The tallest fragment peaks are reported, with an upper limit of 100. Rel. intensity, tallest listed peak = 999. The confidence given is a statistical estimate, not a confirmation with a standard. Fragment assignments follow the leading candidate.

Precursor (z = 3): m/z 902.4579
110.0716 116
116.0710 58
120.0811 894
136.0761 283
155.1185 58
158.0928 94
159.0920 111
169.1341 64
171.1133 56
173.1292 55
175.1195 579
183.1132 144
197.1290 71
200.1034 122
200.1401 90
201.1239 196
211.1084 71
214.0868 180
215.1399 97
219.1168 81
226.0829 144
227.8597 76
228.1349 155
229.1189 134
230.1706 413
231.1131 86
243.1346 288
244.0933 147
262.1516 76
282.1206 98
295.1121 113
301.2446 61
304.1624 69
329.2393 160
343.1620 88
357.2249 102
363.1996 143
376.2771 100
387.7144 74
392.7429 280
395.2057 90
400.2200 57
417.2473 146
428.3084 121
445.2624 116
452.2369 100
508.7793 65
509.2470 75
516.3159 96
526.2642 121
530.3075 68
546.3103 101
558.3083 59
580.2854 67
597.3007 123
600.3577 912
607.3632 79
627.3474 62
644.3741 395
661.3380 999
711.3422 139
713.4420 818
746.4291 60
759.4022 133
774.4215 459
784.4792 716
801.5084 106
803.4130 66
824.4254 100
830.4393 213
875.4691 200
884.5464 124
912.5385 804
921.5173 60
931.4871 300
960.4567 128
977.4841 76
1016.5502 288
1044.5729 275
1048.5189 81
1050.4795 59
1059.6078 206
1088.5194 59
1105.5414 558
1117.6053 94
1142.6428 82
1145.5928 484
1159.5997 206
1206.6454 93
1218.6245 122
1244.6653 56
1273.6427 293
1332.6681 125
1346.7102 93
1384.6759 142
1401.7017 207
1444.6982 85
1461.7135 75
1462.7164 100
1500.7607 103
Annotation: 661.3380 b4+, 175.1195 y1+, 1105.5414 y10+, 1145.5928 b8+, 774.4215 b5+, 230.1706 tag ion, 1016.5502 b7+, 136.0761 immonium Y, 363.1996 y3+, 711.3422 y6+, 960.4567 y8-NH3+, 1332.6681 y12+, 597.3007 y5+, 1218.6245 y11+, 526.2642 y4+, 445.2624 b2+, 110.0716 immonium H, 546.3103 b3+, 1462.7164 y13+ isotope, 824.4254 y7+, 282.1206 internal GAH(ox), 158.0928 y1-NH3+, 395.2057 internal LGAH(ox), 343.1620 internal VEN, 1444.6982 y13-NH3+, 1048.5189 y9+, 977.4841 y8+, 262.1516 y2+, 1461.7135 y13+, 746.4291 a5+, 1088.5194 y10-NH3+, 1244.6653 b9+
Suggested sequence: (tmt)-SQTDLELEVENLGAH(ox)LNAYTSR
Assignment confidence: high
PTMs: a TMT 6/10/11-plex tag on the N-terminus and oxidation on H15
Formula: C112[13C]4H186N31[15N]O42
Precursor mass error: +0.4 ppm
Share of listed intensity explained: 35%
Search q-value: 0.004
Protein match: Mitochondrial-processing peptidase subunit beta (UQCR-C1, Q9VFF0)
Position in protein: 98-119

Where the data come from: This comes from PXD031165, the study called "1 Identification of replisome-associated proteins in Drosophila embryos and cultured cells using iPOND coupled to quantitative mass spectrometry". Sample origin: Drosophila melanogaster. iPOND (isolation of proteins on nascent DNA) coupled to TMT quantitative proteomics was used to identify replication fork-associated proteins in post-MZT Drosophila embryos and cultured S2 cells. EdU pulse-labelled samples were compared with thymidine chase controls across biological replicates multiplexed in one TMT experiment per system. Recorded for this sample: extract: iPOND streptavidin pull-down of EdU-labelled nascent chromatin; multiplexed conditions: EdU pulse and thymidine chase replicates. Protease used: trypsin. MS2 fragmentation method: HCD.